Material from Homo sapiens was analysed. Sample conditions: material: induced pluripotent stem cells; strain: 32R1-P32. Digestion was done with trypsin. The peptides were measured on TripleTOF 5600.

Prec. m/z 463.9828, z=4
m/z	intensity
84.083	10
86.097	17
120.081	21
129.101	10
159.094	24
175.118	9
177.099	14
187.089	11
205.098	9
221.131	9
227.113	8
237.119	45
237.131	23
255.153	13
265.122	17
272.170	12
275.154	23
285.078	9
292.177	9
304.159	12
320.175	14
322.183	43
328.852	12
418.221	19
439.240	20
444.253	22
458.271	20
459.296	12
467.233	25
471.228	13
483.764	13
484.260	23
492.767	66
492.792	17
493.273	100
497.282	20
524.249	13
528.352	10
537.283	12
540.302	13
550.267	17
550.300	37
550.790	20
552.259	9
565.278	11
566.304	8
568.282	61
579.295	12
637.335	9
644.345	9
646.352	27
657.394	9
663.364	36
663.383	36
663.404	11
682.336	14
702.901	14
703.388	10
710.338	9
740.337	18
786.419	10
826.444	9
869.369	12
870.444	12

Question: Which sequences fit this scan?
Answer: RYFTWDPSRFPQPR
Probability: 99%

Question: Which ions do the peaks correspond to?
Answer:
mz,ion
120.081,F immonium
159.094,W immonium
175.118,y1+
272.170,y2+
292.177,a2+
320.175,b2+
328.852,y8+++
439.240,a3+
444.253,y7++
467.233,b3+
483.764,y8-H2O++
484.260,y8-NH3++
492.767,y8++
497.282,y4+
550.267,b4-H2O+
568.282,b4+
644.345,y5+
870.444,y7-NH3+

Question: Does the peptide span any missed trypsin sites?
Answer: Cleavage did not occur after R1 and R9; the total is 2.

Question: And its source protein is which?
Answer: Neutral alpha-glucosidase AB (GANAB, Q14697), residues 437 to 450.

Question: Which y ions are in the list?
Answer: y1, y2, y4, y5, y7 and y8.

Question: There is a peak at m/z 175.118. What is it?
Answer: It is y1+ at m/z 175.118: the last residue (R), charge 1+.